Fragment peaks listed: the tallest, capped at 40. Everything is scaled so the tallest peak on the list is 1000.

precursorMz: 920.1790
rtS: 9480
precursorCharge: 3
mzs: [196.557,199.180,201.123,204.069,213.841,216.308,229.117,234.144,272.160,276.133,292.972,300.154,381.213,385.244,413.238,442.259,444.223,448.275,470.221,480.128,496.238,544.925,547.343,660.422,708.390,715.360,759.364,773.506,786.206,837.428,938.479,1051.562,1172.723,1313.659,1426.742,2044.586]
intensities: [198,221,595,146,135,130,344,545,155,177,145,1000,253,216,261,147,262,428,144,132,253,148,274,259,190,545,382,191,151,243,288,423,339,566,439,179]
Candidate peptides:
1. DIATSNLPAFQLSDIATNLLIVTLSK - 0.90
Modifications: none
Theoretical neutral mass: 2757.5164 Da
Intensity explained: 50%
Backbone bonds with an ion: 9 of 25
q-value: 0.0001
Protein match: Leucine rich pentatricopeptide repeat containing (LRPPRC, A0A671YBL8)
Location: 1135-1160
Observed mass: 2757.515 Da
Order not shown by the fragments: D1-I2, T4-L7, P8-I15, A16-L19, T23-L24, S25-K26
Explained peaks: {"201.123": "a2", "229.117": "b2", "234.144": "y2", "272.160": "a3", "276.133": "int FQ", "300.154": "b3", "444.223": "int PAFQ", "448.275": "y4", "470.221": "b5-18", "547.343": "y5", "660.422": "y6", "715.360": "b7", "773.506": "y7", "1172.723": "y11"}

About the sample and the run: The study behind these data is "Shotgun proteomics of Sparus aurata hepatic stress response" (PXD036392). In terms of species, the sample is from Sparus aurata. The sample: material: liver; trial: net handling; time: 45 days. The digestion used trypsin. Which instrument? Q Exactive.